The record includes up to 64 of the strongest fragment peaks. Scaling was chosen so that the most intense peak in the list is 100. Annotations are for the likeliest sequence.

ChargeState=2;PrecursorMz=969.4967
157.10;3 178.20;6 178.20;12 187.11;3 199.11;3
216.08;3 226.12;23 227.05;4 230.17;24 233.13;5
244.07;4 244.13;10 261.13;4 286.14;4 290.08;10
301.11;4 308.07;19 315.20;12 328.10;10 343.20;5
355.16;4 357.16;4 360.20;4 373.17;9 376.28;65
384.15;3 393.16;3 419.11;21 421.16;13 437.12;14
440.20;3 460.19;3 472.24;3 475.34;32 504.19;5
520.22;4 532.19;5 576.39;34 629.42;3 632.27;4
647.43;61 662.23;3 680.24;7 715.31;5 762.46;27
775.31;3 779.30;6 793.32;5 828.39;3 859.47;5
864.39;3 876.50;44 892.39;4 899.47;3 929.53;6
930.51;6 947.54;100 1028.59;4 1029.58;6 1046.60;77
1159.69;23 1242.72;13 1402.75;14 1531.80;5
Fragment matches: [(157.10, "int GV"), (187.11, "b2"), (226.12, "b3-18"), (230.17, "cleaved tag"), (233.13, "int M(+15.99)I-28"), (244.13, "b3"), (261.13, "int M(+15.99)I"), (286.14, "int GVE"), (290.08, "int EC(+57.02)"), (301.11, "int AND"), (308.07, "int C(+57.02)M(+15.99)"), (315.20, "a4"), (343.20, "b4"), (360.20, "int M(+15.99)IV"), (373.17, "int SGVE"), (376.28, "y1"), (419.11, "int EC(+57.02)M(+15.99)-18"), (421.16, "int C(+57.02)M(+15.99)I"), (437.12, "int EC(+57.02)M(+15.99)"), (472.24, "b5"), (475.34, "y2"), (520.22, "int C(+57.02)M(+15.99)IV"), (576.39, "y3"), (629.42, "y4-18"), (632.27, "b6"), (647.43, "y4"), (715.31, "b7-64"), (762.46, "y5"), (779.30, "b7"), (828.39, "b8-64"), (859.47, "y6-17"), (864.39, "a8"), (876.50, "y6"), (892.39, "b8"), (929.53, "y7-18"), (930.51, "y7-17"), (947.54, "y7"), (1028.59, "y8-18"), (1029.58, "y8-17"), (1046.60, "y8"), (1159.69, "y9"), (1242.72, "y10-64"), (1402.75, "y11-64"), (1531.80, "y12-64")]
Peptide: VSGVEC(+57.02)M(+15.99)IVANDATVK(+229.16)
ID confidence: almost certain, 99%
Calculated mass: 1936.9801 Da
Precursor error: -0.6 ppm
Bond coverage: 14 of 15
Protein match: Methylcrotonoyl-CoA carboxylase beta chain, mitochondrial (Mccc2, Q3ULD5)
Location: 126-141
Protein's organism: Mus musculus
Neutral mass: 1936.979 Da

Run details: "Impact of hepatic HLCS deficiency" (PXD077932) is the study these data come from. Organism(s): Mus musculus. The sample: run type: fraction series; material: liver; genotype: Hlcs floxed; time: 24 h fasted; tmt mix: eGFP-injected control and iCre-injected Hlcs liver knockout; fraction: 24. Peptides were generated by digestion with trypsin. Which instrument and fragmentation? Orbitrap Fusion Lumos and HCD.